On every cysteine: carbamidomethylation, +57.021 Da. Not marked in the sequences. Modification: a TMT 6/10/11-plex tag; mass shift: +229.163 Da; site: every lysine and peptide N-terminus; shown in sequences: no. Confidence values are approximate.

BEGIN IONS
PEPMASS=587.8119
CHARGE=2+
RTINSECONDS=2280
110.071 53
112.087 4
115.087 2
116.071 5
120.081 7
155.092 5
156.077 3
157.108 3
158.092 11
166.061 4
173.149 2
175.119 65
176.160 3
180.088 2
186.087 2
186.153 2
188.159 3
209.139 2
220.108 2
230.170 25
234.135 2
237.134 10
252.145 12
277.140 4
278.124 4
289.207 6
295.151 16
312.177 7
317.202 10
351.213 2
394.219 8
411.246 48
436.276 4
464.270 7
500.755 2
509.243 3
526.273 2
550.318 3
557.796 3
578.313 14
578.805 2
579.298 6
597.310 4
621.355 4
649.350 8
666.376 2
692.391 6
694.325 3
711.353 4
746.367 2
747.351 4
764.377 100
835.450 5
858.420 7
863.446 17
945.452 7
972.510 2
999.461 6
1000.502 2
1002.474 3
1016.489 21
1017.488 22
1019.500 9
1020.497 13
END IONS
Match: SFNADVHR
Match probability: 99%
Mods: only the fixed ones; Precursor mass error: -0.1 ppm; Share of listed intensity explained: 76%; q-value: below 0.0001; Source protein: Large ribosomal subunit protein uL18 (RpL5, Q9W5R8); Location: 189-196; Measured neutral mass: 1173.609 Da
Peaks accounted for: [(175.119, "y1"), (312.177, "y2"), (411.246, "y3"), (526.273, "y4"), (597.310, "y5"), (711.353, "y6"), (858.420, "y7"), (317.202, "b1"), (464.270, "b2"), (578.313, "b3"), (649.350, "b4"), (764.377, "b5"), (863.446, "b6"), (1000.502, "b7"), (500.755, "b7++"), (157.108, "y1-H2O"), (158.092, "y1-NH3"), (295.151, "y2-NH3"), (394.219, "y3-NH3"), (509.243, "y4-NH3"), (694.325, "y6-NH3"), (746.367, "b5-H2O"), (747.351, "b5-NH3"), (289.207, "a1"), (436.276, "a2"), (550.318, "a3"), (621.355, "a4"), (835.450, "a6"), (972.510, "a7"), (578.805, "prec-H2O++"), (579.298, "prec-NH3++"), (186.087, "int NA"), (209.139, "int VH-CO"), (237.134, "int VH"), (110.071, "Imm-H"), (112.087, "Imm-R-NH3"), (120.081, "Imm-F"), (230.170, "tag ion")]

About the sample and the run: Origin (species): Drosophila melanogaster. Recorded for this sample: material: embryos; time: 18-24 h after egg laying; extract: anti-HA immunoprecipitation; mixed conditions: BRWD3-HA IP and Oregon-R control IP, 3 replicates each. Digestion was done with trypsin. Mass spectrometer Orbitrap Fusion, fragmentation HCD.